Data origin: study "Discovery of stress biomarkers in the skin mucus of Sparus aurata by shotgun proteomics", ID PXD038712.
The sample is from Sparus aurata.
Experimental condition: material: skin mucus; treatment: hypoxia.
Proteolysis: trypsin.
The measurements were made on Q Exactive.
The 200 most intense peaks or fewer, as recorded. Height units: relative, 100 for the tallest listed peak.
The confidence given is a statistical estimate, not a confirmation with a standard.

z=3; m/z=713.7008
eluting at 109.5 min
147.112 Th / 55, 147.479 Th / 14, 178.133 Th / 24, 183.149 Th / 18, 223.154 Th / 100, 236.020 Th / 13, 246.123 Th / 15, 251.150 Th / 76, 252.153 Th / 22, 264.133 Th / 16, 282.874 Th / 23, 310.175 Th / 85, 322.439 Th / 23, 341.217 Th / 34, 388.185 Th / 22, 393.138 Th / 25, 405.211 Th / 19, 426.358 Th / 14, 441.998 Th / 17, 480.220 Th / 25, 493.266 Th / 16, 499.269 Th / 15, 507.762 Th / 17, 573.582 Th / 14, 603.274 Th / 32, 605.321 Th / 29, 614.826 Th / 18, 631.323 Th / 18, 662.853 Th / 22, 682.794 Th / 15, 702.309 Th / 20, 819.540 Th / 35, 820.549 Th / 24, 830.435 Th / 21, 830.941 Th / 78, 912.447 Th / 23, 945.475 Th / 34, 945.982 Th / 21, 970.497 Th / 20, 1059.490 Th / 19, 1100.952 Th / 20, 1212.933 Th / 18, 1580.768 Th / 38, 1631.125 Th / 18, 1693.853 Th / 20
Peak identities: 147.112 = y1+ +K, 310.175 = y2+ +Y, 702.309 = y5+ +YND, 912.447 = y7+ +PI, 830.435 = y13++, 251.150 = b2+ +HL, 480.220 = b4+ +ND, 662.853 = b11++, 605.321 = b10-H2O++, 223.154 = a2+, 393.138 = NDY internal, 603.274 = PIYND internal, 252.153 = b2+ 13C
Peptide: HLNDYRTLLTPIYNDYK (high, 90%)
PTMs: none; Monoisotopic mass: 2138.0797 Da; Share of listed intensity explained: 43%; Bonds covered: 7 of 16; Residues whose order the peaks leave open: H1-L2, N3-D4, Y5-T10, Y13-D15